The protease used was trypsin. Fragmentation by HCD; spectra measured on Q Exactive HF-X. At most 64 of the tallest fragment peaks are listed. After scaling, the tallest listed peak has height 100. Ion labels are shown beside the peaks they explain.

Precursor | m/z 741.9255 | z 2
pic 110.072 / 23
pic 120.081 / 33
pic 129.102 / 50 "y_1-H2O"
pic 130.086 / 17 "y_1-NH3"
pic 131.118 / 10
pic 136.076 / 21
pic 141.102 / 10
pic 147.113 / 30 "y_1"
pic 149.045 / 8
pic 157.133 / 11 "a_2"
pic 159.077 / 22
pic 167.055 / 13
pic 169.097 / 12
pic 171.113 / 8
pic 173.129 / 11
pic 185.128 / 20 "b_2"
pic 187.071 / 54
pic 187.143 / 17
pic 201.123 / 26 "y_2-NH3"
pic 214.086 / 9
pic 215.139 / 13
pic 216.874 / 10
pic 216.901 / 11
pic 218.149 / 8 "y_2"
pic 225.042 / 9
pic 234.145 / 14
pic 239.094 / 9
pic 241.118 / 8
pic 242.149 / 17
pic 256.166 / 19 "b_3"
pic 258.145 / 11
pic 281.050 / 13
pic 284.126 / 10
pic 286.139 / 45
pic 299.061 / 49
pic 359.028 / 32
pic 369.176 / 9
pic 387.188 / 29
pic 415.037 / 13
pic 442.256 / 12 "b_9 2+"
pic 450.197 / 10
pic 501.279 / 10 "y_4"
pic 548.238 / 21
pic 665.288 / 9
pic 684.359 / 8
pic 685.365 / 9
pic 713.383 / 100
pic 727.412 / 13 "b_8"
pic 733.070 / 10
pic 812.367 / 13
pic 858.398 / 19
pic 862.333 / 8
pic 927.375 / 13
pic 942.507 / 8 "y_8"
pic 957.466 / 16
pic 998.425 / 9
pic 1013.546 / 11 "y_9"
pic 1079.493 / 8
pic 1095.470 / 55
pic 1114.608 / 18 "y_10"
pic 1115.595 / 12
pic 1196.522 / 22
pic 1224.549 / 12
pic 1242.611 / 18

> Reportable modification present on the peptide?
No modification to report.

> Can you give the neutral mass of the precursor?
It comes to 1481.836 Da, via (m/z − 1.00728) × 2.

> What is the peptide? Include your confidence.
LAALTAADRVPWAK (99%)

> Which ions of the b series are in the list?
b2, b3, b8 and b9.

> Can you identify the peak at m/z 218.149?
At m/z 218.149 the ion is y_2, which denotes the last 2 residues (AK), charge 1+.

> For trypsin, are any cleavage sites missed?
1, on the C-terminal side of R9.

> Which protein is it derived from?
Carnitine O-palmitoyltransferase 1, liver isoform (Cpt1a, P97742), residues 380 to 393.